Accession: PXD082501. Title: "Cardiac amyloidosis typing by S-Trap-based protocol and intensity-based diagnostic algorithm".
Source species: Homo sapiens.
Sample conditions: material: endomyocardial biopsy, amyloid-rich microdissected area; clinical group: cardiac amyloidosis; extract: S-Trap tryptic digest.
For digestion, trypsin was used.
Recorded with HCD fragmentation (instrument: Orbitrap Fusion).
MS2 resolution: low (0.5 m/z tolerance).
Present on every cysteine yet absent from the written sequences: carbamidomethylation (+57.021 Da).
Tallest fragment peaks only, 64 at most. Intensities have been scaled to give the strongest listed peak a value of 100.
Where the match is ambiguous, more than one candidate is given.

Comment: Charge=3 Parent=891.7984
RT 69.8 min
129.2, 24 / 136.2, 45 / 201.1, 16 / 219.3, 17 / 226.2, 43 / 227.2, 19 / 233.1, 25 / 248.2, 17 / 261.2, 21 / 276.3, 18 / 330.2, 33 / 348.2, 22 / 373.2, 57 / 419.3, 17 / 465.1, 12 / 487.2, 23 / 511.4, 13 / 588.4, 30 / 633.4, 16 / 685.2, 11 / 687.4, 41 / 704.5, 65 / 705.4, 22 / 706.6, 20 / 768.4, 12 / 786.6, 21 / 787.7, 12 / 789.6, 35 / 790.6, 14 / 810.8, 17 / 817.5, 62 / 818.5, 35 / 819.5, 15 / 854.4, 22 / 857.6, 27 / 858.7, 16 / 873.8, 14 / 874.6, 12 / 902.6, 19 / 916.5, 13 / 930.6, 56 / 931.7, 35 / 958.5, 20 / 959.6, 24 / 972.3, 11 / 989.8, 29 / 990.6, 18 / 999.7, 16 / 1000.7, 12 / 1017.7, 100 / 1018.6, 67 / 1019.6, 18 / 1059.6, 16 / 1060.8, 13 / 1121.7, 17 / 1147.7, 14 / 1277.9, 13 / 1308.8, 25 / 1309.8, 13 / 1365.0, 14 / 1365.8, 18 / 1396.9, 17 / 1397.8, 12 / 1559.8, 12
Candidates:
1. [Formyl]-RYTIAALLSPYSYSTTAVVTNPKE - 0.65
2. RYT[Formyl]IAALLSPYSYSTTAVVTNPKE - 0.20
Protein: Transthyretin (TTR, P02766)
Peak assignments for the leading candidate: 1017.7 (b(9)); 1018.6 (b(9) M+1); 704.5 (b(6)); 817.5 (b(7)); 373.2 (y(3)); 930.6 (b(8)); 136.2 (Imm-Y); 687.4 (y(6)); 931.7 (b(8) M+1); 818.5 (b(7) M+1); 330.2 (b(2)-H2O); 588.4 (y(5)); 857.6 (y(8)); 348.2 (b(2)); 705.4 (b(6) M+1); 786.6 (y(7)); 958.5 (y(9)); 902.6 (a(8)); 276.3 (y(2)); 1396.9 (y(13)); 633.4 (b(5)); 1059.6 (y(10)); 999.7 (b(9)-H2O); 1277.9 (b(11)); 1559.8 (y(14)); 768.4 (y(7)-H2O); 787.7 (y(7) M+1); 1397.8 (y(13) M+1)